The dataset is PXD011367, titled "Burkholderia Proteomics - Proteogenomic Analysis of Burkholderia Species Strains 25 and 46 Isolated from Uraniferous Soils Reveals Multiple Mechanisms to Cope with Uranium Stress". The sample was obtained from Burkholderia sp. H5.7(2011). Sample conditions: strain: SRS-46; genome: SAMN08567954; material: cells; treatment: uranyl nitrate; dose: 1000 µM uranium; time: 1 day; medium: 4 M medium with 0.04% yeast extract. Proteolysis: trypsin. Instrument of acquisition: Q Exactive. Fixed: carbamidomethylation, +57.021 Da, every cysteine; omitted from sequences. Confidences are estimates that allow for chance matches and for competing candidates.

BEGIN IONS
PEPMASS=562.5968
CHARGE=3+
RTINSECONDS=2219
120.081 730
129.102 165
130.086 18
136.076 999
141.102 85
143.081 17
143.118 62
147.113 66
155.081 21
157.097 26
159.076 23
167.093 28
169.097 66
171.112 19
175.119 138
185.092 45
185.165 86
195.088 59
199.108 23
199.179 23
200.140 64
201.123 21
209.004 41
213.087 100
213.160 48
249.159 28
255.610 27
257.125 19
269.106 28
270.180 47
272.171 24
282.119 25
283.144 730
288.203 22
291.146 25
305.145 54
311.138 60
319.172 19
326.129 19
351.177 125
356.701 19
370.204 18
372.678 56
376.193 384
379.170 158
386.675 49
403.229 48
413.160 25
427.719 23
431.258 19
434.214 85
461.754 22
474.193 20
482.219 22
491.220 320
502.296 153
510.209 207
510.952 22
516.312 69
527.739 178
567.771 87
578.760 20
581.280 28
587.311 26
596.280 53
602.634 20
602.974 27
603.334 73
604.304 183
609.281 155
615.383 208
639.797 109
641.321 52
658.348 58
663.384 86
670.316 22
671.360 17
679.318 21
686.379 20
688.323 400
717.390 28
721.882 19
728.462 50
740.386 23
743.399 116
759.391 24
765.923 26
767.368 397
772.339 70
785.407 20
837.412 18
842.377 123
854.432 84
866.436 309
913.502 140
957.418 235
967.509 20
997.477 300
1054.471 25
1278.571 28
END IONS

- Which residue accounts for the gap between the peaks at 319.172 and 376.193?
  A residue mass of 57.021, that of glycine (G), matches the observed gap of 57.021.

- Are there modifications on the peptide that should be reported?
  None.

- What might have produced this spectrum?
  FYPSGHMVYLDGGSR
Reliability: secure, 99%

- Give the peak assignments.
  136.076	immonium Y
283.144	a2
120.081	immonium F
688.323	y13(2+)
767.368	y7
376.193	y4
491.220	y5
866.436	y8
997.477	y9
510.209	internal-PSGHM
604.304	y6
379.170	internal-PSGH
609.281	internal-PSGHMV
175.119	y1
639.797	y12(2+)
567.771	y10(2+)
311.138	b2
195.088	internal-GH
596.280	y11(2+)
185.092	internal-PS
167.093	internal-GH-CO
269.106	internal-HM
157.097	internal-PS-CO
282.119	internal-SGH
413.160	internal-SGHM
679.318	y13-H2O(2+)
474.193	y5-NH3
326.129	internal-GHM
319.172	y3
Looks chimeric with: LVGIGVVSPER, charge 2, m/z 563.34; its peaks: b2 213.160, b3 270.180, y5 587.311, y6 686.379, y7 743.399, y9 913.502